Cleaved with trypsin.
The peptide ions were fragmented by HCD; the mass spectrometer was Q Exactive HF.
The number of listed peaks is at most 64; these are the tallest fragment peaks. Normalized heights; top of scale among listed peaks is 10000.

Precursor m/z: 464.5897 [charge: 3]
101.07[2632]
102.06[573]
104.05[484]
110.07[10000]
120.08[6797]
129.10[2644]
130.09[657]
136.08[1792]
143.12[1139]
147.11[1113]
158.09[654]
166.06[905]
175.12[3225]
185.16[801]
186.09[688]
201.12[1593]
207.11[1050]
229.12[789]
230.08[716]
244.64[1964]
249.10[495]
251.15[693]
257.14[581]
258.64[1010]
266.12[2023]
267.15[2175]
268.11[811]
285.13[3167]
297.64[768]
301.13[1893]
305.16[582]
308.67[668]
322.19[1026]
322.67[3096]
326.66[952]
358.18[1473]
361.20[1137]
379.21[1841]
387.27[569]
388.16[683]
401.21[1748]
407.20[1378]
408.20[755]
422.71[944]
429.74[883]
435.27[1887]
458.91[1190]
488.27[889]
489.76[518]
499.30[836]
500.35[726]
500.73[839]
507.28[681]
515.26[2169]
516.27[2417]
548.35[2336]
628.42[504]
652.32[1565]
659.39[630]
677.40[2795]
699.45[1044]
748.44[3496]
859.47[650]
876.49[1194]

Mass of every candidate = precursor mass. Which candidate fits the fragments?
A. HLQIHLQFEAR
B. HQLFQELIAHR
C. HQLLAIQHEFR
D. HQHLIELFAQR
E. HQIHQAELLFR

The answer is E.

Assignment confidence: secure
Ion assignments: y1 175.12 | y2 322.19 | y3 435.27 | y4 548.35 | y5 677.40 | y6 748.44 | y7 876.49 | y8(2+) 507.28 | b2 266.12 | b3 379.21 | b4 516.27 | b4(2+) 258.64 | b5(2+) 322.67 | b6(2+) 358.18 | b7(2+) 422.71 | y1-NH3 158.09 | y2-NH3 305.16 | y5-H2O 659.39 | y7-NH3 859.47 | y7-H2O(2+) 429.74 | b2-NH3 249.10 | b3-H2O 361.20 | a4 488.27 | precursor-NH3(3+) 458.91 | int(IH) 251.15 | Imm-Q 101.07 | Imm-E 102.06 | Imm-H 110.07 | Imm-F 120.08